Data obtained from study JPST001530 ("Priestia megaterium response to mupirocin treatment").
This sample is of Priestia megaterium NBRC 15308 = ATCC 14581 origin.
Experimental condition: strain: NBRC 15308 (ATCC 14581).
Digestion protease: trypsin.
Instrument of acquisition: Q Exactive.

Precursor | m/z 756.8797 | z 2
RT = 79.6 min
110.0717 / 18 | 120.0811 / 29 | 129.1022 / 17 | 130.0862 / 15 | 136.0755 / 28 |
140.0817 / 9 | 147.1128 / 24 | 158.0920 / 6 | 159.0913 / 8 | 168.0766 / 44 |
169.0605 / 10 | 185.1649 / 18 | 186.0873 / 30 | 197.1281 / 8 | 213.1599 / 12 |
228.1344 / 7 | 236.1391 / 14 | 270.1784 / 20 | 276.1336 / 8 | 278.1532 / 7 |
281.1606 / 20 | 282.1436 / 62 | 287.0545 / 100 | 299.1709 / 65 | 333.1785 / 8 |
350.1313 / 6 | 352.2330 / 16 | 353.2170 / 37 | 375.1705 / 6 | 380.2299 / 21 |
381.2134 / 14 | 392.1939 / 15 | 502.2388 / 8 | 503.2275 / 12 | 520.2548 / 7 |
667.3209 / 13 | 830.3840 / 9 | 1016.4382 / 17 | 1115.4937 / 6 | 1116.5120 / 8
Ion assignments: 147.1128 y1 +K; 278.1532 y2 +M; 392.1939 y3 +N; 520.2548 y4 +Q; 667.3209 y5 +F; 830.3840 y6 +Y; 1016.4382 y8 +GE; 186.0873 b2 +QG; 299.1709 b3 +L; 129.1022 y1-H2O; 130.0862 y1-NH3; 375.1705 y3-NH3; 503.2275 y4-NH3; 168.0766 b2-H2O; 169.0605 b2-NH3; 281.1606 b3-H2O; 282.1436 b3-NH3; 380.2299 b4-H2O; 381.2134 b4-NH3; 158.0920 a2; 185.1649 int LV-CO; 213.1599 int LV; 270.1784 int GLV; 276.1336 int FQ; 350.1313 int GEY; 120.0811 imm F; 136.0755 imm Y
ID: QGLVVGEYFQNMK
How sure: 99%
Mods: none; Elemental formula: C68H105N17O20S; Monoisotopic mass: 1511.7442 Da; Precursor mass error: +0.4 ppm; Explained intensity: 68%; Protein match: Putative anti-sigma-factor antagonist (BG04_4783, A0A0B6AJI6); Observed mass: 1511.745 Da